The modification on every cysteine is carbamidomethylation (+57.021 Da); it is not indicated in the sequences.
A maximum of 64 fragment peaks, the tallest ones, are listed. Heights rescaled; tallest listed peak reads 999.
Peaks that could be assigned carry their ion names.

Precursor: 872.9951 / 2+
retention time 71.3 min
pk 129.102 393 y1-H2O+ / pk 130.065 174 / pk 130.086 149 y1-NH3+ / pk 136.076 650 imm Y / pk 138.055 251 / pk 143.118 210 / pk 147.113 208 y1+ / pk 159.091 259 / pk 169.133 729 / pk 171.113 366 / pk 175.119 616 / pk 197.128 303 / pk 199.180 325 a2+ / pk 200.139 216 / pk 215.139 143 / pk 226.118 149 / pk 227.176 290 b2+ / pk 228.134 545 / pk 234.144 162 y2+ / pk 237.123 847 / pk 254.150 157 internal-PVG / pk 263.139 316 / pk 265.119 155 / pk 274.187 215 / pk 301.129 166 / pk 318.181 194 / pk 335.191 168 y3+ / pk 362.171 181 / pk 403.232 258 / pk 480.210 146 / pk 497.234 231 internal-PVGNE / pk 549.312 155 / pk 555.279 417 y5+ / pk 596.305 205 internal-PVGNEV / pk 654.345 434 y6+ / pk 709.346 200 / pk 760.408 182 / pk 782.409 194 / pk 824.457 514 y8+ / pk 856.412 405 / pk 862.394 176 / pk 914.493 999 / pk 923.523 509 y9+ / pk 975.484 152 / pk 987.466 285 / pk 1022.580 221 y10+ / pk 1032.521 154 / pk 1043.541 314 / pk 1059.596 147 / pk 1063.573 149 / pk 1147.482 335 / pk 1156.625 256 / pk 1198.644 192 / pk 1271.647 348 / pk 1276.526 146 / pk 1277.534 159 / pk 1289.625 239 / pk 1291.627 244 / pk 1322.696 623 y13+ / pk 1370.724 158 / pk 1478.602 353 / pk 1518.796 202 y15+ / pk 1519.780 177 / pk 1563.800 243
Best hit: ILPVGNEVVGIVGYTSK
Probability: 0.99
PTMs: none; Elemental formula: C80H133N19O24; Monoisotopic mass: 1743.9771 Da; Precursor error: -0.8 ppm; Protein: 5'-nucleotidase ecto (NT5E, A0AC11AXC4); Protein positions: 163-179; Protein's organism: Ovis aries; Precursor neutral mass: 1743.976 Da; Order not fixed by the main ion series: P3-V4, G5-E7, G10-I11, G13-Y14

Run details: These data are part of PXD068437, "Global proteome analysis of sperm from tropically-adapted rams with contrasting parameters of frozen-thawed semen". Source species: Ovis aries. Label-free shotgun proteomics of sperm from tropically adapted hair rams classified as high or low semen freezability based on the loss of post-thaw motility. Each ram contributed two pooled sperm samples, from odd- and even-numbered collection days, each run in technical duplicate. The aim was to find proteins linked to sperm cryotolerance. Sample details: strain: hair sheep. Digestion enzyme: trypsin. Acquisition instrument: Q Exactive Plus.